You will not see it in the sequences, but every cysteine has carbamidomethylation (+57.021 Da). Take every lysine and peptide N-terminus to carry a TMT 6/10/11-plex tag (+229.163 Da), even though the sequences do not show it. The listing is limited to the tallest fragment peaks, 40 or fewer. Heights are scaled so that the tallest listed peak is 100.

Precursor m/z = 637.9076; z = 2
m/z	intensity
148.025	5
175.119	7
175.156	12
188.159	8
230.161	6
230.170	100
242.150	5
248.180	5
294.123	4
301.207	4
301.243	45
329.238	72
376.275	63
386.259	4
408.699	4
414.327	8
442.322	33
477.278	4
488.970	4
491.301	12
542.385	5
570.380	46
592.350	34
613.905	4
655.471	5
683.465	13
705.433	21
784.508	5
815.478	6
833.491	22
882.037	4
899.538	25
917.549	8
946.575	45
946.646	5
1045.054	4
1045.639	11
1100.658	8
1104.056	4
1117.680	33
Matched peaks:
230.17 whole tag
329.24 b1
376.28 y1
570.38 b3
946.58 y6
301.24 a1
592.35 y3
442.32 b2
899.54 b6
833.49 y5
705.43 y4
683.47 b4
491.30 y2
414.33 a2
815.48 y5-H2O
242.15 internal IQ
542.39 a3
655.47 a4
784.51 b5
Top hit: VIQLTDK, tentative, 50% or VLQITDK, tentative, 50%
Precursor neutral mass: 1273.801 Da

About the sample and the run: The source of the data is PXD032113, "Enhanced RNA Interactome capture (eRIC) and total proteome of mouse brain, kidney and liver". The biological source of the sample is Mus musculus. Organ cryosections UV-crosslinked (254 nm) or not, lysed, poly(A) RNPs captured on LNA2.T beads and RNase-eluted; SP3 digestion, TMT10plex labelling, high-pH fractionation; nano-LC C18 on Orbitrap Fusion Lumos, positive DDA. Experimental condition: strain: C57BL/6J; genotype: wild type. Proteins were cut into peptides with trypsin. Note that the instrument was Orbitrap Fusion Lumos.